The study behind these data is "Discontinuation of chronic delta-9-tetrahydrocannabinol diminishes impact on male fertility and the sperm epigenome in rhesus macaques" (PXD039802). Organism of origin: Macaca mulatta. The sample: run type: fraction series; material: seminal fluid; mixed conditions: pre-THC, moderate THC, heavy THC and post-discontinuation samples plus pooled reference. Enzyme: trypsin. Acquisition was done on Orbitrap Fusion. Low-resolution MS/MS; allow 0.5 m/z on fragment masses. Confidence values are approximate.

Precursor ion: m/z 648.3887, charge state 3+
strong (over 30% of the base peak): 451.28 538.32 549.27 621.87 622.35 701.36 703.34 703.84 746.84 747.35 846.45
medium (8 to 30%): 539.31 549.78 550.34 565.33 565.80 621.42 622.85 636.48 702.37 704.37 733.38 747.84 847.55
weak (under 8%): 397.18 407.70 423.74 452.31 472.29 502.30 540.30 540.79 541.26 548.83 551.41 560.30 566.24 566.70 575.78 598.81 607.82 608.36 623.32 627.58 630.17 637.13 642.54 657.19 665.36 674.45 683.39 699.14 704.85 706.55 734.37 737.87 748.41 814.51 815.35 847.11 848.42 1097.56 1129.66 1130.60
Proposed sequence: (tmtpro)-VTEVLPWIYSK(tmtpro) (prob. 0.99)
Elemental formula: C81[13C]14H149N15[15N]4O23
Calculated monoisotopic mass: 1942.1425 Da
Precursor mass error: +0.9 ppm
Bond coverage: 7 of 10
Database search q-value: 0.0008
Observed mass: 1942.144 Da
Residues the ladder does not order: V1-V4
Annotation:
| m/z | ion |
|---|---|
| 423.74 | b5²⁺ |
| 451.28 | y1 |
| 452.31 | y1 M+1 |
| 472.29 | b6²⁺ |
| 538.32 | y2 |
| 539.31 | y2 M+1 |
| 549.27 | y6²⁺ |
| 565.33 | b7²⁺ |
| 621.87 | b8²⁺ |
| 683.39 | y3-H2O |
| 701.36 | y3 |
| 702.37 | y3 M+1 |
| 703.34 | b9²⁺ |
| 733.38 | b4 |
| 734.37 | b4 M+1 |
| 747.35 | b10²⁺ |
| 814.51 | y4 |
| 815.35 | y4 M+1 |
| 846.45 | b5 |
| 1097.56 | y6 |
| 1129.66 | b7 |
| 1130.60 | b7 M+1 |